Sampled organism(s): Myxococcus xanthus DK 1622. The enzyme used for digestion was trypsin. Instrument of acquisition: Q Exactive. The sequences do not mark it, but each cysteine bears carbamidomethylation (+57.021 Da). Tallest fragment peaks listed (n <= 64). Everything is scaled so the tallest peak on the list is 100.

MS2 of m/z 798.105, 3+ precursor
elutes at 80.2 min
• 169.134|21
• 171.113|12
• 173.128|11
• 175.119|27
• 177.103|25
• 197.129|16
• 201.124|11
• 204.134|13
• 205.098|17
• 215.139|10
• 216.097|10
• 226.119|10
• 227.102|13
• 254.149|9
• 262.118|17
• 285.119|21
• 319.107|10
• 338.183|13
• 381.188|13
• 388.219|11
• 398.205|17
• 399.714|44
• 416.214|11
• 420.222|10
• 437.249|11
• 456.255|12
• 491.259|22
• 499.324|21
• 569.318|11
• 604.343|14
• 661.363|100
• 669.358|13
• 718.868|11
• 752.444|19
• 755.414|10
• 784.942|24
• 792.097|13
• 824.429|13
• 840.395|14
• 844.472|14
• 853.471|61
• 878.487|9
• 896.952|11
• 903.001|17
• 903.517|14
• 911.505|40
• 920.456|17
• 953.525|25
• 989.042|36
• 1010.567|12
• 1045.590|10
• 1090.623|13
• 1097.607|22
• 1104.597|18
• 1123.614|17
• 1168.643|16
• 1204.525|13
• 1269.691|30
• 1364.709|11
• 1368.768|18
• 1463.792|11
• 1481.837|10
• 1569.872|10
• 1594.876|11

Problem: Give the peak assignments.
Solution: 175.119 [y1 +R], 420.222 [y4 +SGT], 491.259 [y5 +A], 604.343 [y6 +I], 661.363 [y7 +G], 399.714 [y8^2 +H], 911.505 [y9 +L], 456.255 [y9^2], 1010.567 [y10 +V], 1097.607 [y11 +S], 1168.643 [y12 +A], 1269.691 [y13 +T], 1368.768 [y14 +V], 1481.837 [y15 +L], 784.942 [y16^2 +S], 853.471 [y17^2 +H], 903.001 [y18^2 +V], 953.525 [y19^2 +T], 989.042 [y20^2 +A], 1045.590 [y21^2 +L], 755.414 [y23^3 +SS], 216.097 [b3 +GAS], 416.214 [b5 +SL], 824.429 [b9], 1123.614 [b12 +SLV], 1594.876 [b17], 844.472 [y17-H2O^2], 285.119 [b4-H2O], 398.205 [b5-H2O], 669.358 [b8-H2O], 1364.709 [b15-H2O], 1463.792 [b16-H2O], 388.219 [a5], 792.097 [parent-H2O^3], 171.113 [internal GI], 173.128 [internal SL-CO], 201.124 [internal SL], 338.183 [internal TVH], 437.249 [internal VHSL]

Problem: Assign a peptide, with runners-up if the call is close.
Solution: GASSLATVHSLVTASVLHGIASGTR (99%)